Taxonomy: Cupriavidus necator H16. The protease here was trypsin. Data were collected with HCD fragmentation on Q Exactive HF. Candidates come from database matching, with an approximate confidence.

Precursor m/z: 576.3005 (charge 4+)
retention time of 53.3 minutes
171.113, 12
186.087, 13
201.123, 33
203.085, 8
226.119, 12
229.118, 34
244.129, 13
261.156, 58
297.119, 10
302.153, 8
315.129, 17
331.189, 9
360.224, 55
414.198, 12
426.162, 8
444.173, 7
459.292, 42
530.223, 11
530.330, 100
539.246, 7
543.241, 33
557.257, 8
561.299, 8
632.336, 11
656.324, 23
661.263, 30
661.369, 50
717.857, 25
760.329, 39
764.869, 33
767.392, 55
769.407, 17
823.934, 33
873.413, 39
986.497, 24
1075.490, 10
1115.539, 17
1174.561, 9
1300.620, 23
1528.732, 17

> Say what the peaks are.
261.156 y2 +NK, 360.224 y3 +V, 459.292 y4 +V, 530.330 y5 +A, 661.369 y6 +M, 331.189 y6^2, 717.857 y12^2, 767.392 y13^2 +V, 823.934 y14^2 +L, 229.118 b2 +VE, 414.198 b4 +GQ, 543.241 b5 +E, 656.324 b6 +L, 769.407 b7 +L, 1528.732 b13, 764.869 b13^2, 244.129 y2-NH3, 201.123 a2, 171.113 int AV, 186.087 int GQ, 203.085 int MA, 297.119 int EGQ-H2O, 302.153 int MAV, 315.129 int EGQ, 444.173 int EGQE, 530.223 int REED

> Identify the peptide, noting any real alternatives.
- VEGQELLVMREEDIMAVVNK: near certain, 99%

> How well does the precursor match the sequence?
+0.9 ppm, based on a calculated m/z of 576.3000.

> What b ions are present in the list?
b2, b4, b5, b6, b7 and b13.

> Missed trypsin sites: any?
After R10; 1 in total.

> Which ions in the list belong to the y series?
y2, y3, y4, y5, y6, y12, y13 and y14.